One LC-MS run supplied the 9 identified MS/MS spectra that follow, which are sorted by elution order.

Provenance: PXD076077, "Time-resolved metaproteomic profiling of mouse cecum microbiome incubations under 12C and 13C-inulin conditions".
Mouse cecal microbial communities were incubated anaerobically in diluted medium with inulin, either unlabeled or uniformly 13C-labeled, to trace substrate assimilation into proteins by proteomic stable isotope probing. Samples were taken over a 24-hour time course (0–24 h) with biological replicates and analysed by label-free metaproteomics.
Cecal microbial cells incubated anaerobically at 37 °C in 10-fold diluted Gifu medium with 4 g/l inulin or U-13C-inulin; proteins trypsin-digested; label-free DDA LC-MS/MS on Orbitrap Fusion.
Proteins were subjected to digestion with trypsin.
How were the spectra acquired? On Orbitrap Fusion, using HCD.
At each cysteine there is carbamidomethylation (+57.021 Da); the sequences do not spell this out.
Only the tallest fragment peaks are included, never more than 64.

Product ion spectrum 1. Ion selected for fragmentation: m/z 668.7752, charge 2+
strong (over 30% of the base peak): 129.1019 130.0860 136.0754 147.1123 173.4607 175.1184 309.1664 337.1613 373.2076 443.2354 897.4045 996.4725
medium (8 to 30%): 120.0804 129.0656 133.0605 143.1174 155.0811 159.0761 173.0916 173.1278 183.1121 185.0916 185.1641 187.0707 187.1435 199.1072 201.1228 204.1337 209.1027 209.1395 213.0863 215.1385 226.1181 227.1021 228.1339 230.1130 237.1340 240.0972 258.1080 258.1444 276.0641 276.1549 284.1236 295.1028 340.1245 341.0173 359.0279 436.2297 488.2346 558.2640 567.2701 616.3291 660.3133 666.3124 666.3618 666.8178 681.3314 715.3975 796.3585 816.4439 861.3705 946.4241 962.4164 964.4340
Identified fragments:
m/z 175.1184: y1 +R
m/z 443.2354: y4 +PNG
m/z 558.2640: y5 +D
m/z 861.3705: y8 +TSD
m/z 962.4164: y9 +T
m/z 276.0641: b2 +DC
Possible peptides:
1) DCVTTSDDPNGR - 90%
Intensity explained: 10%
Neutral mass: 1335.536 Da
Order not shown by the fragments: D1-C2, T5-D7, P9-G11

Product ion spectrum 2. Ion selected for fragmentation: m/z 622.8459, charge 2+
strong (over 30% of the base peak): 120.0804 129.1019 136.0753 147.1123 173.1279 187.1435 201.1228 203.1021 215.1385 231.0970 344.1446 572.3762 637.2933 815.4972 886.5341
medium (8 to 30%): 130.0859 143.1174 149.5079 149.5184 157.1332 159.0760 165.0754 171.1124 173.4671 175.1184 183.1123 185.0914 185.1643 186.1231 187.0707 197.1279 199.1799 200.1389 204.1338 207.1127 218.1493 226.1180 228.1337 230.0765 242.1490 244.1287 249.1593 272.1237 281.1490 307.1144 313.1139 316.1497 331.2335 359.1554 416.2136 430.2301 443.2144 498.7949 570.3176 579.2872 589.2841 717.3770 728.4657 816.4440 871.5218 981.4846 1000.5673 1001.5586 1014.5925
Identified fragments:
m/z 147.1123: y1 +K
m/z 218.1493: y2 +A
m/z 331.2335: y3 +I
m/z 572.3762: y6 +GAL
m/z 728.4657: y8 +GV
m/z 815.4972: y9 +S
m/z 886.5341: y10 +A
m/z 1014.5925: y11 +Q
m/z 231.0970: b2 +TE
m/z 359.1554: b3 +Q
m/z 129.1019: y1-H2O
m/z 130.0859: y1-NH3
m/z 200.1389: y2-H2O
m/z 201.1228: y2-NH3
m/z 498.7949: y11-H2O++
m/z 203.1021: a2
m/z 226.1180: internal SGV-H2O
m/z 228.1337: internal VGA
m/z 242.1490: internal GAL
m/z 244.1287: internal SGV
Possible peptides:
1) TEQASGVGALIAK - 99%
Intensity explained: 39%
Neutral mass: 1243.677 Da
Order not shown by the fragments: T1-E2, G6-V7, G8-L10

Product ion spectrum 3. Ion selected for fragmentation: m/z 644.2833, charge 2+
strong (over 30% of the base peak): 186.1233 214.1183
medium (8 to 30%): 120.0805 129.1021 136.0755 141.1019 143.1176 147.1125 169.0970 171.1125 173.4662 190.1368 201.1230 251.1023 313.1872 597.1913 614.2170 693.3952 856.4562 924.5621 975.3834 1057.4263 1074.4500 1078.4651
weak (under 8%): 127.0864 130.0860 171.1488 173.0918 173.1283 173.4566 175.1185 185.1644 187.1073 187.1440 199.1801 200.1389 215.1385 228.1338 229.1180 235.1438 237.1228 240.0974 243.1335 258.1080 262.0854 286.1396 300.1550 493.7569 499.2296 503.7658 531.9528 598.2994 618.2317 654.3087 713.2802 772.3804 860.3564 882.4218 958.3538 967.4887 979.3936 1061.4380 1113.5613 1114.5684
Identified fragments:
m/z 614.2170: y5
m/z 713.2802: y6 +V
m/z 860.3564: y7 +F
m/z 975.3834: y8 +D
m/z 1074.4500: y9 +V
m/z 214.1183: b2 +NV
m/z 313.1872: b3 +V
m/z 597.1913: y5-NH3
m/z 958.3538: y8-NH3
m/z 1057.4263: y9-NH3
m/z 186.1233: a2
m/z 499.2296: internal DFVH
m/z 120.0805: F immonium
Possible peptides:
1) NVVDFVHNDND - 99%
Intensity explained: 37%
Neutral mass: 1286.552 Da
Order not shown by the fragments: N1-V2, H7-D11

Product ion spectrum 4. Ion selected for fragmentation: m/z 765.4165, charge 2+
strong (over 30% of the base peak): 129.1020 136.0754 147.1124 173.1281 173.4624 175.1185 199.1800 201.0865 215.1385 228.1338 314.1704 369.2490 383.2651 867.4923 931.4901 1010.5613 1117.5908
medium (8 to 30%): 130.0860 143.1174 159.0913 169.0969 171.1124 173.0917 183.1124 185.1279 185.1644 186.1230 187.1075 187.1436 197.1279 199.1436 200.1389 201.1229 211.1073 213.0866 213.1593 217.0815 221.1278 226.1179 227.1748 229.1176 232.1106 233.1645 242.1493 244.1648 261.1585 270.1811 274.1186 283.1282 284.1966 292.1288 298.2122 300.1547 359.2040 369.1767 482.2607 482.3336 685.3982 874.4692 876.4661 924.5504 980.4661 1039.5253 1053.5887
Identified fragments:
m/z 147.1124: y1 +K
m/z 874.4692: y8
m/z 931.4901: y9 +G
m/z 1117.5908: y11 +SV
m/z 201.0865: b2 +AE
m/z 314.1704: b3 +I
m/z 129.1020: y1-H2O
m/z 130.0860: y1-NH3
m/z 867.4923: y9-CH4SO
m/z 1053.5887: y11-CH4SO
m/z 482.2607: b5-H2O
m/z 173.0917: a2
Possible peptides:
1) AEIVSVGPLM[Oxidation]GEAIK - 90%
Intensity explained: 26%
Neutral mass: 1528.818 Da
Order not shown by the fragments: A1-E2, S5-V6, P8-I14

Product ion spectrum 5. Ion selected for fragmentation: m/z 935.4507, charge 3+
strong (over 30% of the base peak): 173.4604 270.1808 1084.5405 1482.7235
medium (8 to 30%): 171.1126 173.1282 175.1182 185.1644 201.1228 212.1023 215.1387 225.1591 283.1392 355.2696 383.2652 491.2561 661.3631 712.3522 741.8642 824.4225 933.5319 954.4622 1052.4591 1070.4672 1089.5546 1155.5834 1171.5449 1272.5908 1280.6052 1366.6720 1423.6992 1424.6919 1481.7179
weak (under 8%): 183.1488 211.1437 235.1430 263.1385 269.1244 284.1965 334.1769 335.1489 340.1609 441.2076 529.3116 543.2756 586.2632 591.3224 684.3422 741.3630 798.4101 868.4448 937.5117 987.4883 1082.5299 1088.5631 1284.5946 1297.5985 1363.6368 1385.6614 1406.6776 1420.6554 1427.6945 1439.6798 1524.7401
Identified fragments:
m/z 175.1182: y1 +R
m/z 491.2561: y4 +STQ
m/z 661.3631: y6 +GI
m/z 824.4225: y7 +Y
m/z 987.4883: y8 +Y
m/z 1084.5405: y9 +P
m/z 1155.5834: y10 +A
m/z 1366.6720: y12 +PN
m/z 1423.6992: y13 +G
m/z 712.3522: y13++
m/z 1524.7401: y14 +T
m/z 1070.4672: b10
m/z 1280.6052: b12 +PL
m/z 1406.6776: y13-NH3
m/z 1052.4591: b10-H2O
m/z 1363.6368: b13-H2O
m/z 1420.6554: b14-H2O
m/z 269.1244: internal GPN
m/z 283.1392: internal PNA
m/z 334.1769: internal YGI
m/z 340.1609: internal GPNA
m/z 1424.6919: y13 isotope
Possible peptides:
1) ANQVHNFDGSPLTGPNAPYYGISTQR - 90%
Intensity explained: 38%
Neutral mass: 2803.330 Da
Order not shown by the fragments: A1-S10, P11-L12, P15-N16, G21-I22, S23-Q25

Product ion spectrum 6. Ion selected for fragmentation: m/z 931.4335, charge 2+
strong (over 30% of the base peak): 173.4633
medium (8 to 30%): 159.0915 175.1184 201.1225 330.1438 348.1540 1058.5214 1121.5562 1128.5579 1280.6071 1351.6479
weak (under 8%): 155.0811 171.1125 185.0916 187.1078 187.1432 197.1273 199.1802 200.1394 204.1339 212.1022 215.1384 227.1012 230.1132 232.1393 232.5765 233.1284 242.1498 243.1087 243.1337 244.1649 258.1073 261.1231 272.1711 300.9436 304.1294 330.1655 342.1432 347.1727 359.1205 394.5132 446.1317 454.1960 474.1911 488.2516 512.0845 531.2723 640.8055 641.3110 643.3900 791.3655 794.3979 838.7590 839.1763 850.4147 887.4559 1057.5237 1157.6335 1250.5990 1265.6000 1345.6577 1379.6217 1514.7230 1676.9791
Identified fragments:
m/z 175.1184: y1 +R
m/z 643.3900: y6
m/z 887.4559: y8 +ED
m/z 1121.5562: y10 +SF
m/z 1250.5990: y11 +E
m/z 1351.6479: y12 +T
m/z 1514.7230: y13 +Y
m/z 261.1231: b2 +YP
m/z 348.1540: b3 +S
m/z 330.1438: b3-H2O
m/z 233.1284: a2
Possible peptides:
1) YPSYTESFEDNGALLR - 99%
Intensity explained: 19%
Neutral mass: 1860.852 Da
Order not shown by the fragments: Y1-P2, S7-F8, E9-D10, N11-L15

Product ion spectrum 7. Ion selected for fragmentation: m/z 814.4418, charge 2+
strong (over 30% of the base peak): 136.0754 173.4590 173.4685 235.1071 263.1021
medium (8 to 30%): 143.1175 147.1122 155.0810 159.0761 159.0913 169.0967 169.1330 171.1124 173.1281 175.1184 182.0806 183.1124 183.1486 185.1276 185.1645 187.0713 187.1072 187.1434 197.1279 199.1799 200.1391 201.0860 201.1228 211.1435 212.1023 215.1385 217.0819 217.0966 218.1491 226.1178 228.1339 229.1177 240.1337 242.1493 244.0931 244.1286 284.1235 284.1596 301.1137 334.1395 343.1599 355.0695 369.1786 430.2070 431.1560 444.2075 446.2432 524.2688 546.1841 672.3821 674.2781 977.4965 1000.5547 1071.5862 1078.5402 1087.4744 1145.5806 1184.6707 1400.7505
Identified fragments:
m/z 175.1184: y1 +R
m/z 672.3821: y6
m/z 1000.5547: y9 +NTL
m/z 1071.5862: y10 +A
m/z 1184.6707: y11 +L
m/z 1400.7505: y13 +SE
m/z 228.1339: b2 +IN
m/z 444.2075: b4 +SE
m/z 200.1391: a2
Possible peptides:
1) INSELANTLGNLVNR - 90%
Intensity explained: 12%
Neutral mass: 1626.869 Da
Order not shown by the fragments: I1-N2, S3-E4, N7-L9, G10-N14

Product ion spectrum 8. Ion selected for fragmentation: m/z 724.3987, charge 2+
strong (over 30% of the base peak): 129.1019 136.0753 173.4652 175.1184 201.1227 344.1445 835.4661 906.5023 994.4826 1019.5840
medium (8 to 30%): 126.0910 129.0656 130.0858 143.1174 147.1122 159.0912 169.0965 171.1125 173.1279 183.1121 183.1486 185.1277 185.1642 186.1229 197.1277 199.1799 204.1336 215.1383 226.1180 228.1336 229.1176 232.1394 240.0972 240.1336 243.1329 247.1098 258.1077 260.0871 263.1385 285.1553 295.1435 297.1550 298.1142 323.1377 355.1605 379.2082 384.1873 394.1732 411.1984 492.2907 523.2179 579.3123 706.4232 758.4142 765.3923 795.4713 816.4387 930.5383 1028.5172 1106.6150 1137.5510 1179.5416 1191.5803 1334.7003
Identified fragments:
m/z 175.1184: y1 +R
m/z 232.1394: y2 +G
m/z 379.2082: y3 +F
m/z 492.2907: y4 +I
m/z 706.4232: y6 +TI
m/z 835.4661: y7 +E
m/z 906.5023: y8 +A
m/z 1019.5840: y9 +I
m/z 1106.6150: y10 +S
m/z 1334.7003: y13 +GGN
m/z 171.1125: b2 +IG
m/z 228.1336: b3 +G
m/z 411.1984: b5-H2O
m/z 143.1174: a2
Possible peptides:
1) IGGNSIAETIIFGR - 99%
Intensity explained: 28%
Neutral mass: 1446.783 Da
Order not shown by the fragments: T9-I10

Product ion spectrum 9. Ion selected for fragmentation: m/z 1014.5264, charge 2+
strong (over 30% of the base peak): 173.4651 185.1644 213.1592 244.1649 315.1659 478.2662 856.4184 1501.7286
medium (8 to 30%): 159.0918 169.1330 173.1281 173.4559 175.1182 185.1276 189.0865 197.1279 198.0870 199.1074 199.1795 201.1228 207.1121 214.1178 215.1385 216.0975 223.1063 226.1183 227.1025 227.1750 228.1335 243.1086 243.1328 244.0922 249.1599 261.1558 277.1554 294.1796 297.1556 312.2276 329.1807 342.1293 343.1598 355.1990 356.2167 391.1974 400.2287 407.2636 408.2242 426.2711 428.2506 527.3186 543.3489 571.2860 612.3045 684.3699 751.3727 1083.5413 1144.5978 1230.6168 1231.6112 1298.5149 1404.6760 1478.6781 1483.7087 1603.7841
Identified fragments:
m/z 294.1796: y2 +FK
m/z 408.2242: y3 +N
m/z 571.2860: y4 +Y
m/z 684.3699: y5 +L
m/z 856.4184: y7 +GD
m/z 1083.5413: y10 +GGI
m/z 1230.6168: y11 +F
m/z 1404.6760: y13 +SS
m/z 1501.7286: y14 +P
m/z 751.3727: y14++
m/z 213.1592: b2 +IV
m/z 312.2276: b3 +V
m/z 426.2711: b4 +N
m/z 527.3186: b5 +T
m/z 277.1554: y2-NH3
m/z 391.1974: y3-NH3
m/z 1483.7087: y14-H2O
m/z 1603.7841: b16-NH3
m/z 185.1644: a2
m/z 228.1335: internal GGI
m/z 297.1556: internal VNT-H2O
m/z 315.1659: internal VNT
m/z 343.1598: internal GIGD
m/z 1231.6112: y11 isotope
Possible peptides:
1) IVVNTPSSFGGIGDLYNFK - 99%
Intensity explained: 46%
Neutral mass: 2027.038 Da
Order not shown by the fragments: I1-V2, G10-I12, G13-D14, F18-K19